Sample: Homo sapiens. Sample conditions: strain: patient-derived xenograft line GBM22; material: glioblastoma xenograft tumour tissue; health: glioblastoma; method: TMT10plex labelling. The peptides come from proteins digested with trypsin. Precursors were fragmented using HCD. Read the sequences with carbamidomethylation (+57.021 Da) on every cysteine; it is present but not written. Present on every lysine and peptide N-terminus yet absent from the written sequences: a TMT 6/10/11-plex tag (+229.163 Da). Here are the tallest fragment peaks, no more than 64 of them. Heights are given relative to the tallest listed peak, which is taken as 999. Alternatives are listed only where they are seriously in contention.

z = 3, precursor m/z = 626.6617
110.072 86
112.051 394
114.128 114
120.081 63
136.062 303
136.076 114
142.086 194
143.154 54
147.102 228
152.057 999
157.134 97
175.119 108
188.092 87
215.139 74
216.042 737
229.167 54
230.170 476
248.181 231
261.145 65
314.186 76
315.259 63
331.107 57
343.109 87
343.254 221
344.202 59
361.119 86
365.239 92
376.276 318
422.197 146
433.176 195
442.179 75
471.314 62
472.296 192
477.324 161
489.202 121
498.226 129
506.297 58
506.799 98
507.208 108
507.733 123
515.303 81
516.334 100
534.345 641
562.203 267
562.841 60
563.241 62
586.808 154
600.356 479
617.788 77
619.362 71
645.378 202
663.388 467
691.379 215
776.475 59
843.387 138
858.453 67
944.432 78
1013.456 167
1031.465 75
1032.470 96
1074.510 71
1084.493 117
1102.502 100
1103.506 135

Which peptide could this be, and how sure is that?
LEQY[Phospho]TSAIEGTK (almost certain, 99%)

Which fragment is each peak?
immonium Y 136.08
immonium Y(ph) 216.04
whole tag 230.17
a_1 315.26
b_1 343.25
y_1 376.28
b_2 472.30
y_2 477.32
y_3-H2O 516.33
y_3 534.35
b_3 600.36
y_4-H2O 645.38
y_4 663.39
y_5 776.48
b_4 843.39
b_5 944.43
b_6-H2O 1013.46
b_6 1031.47
b_6 isotope 1032.47
a_7 1074.51
b_7-H2O 1084.49
b_7 1102.50
b_7 isotope 1103.51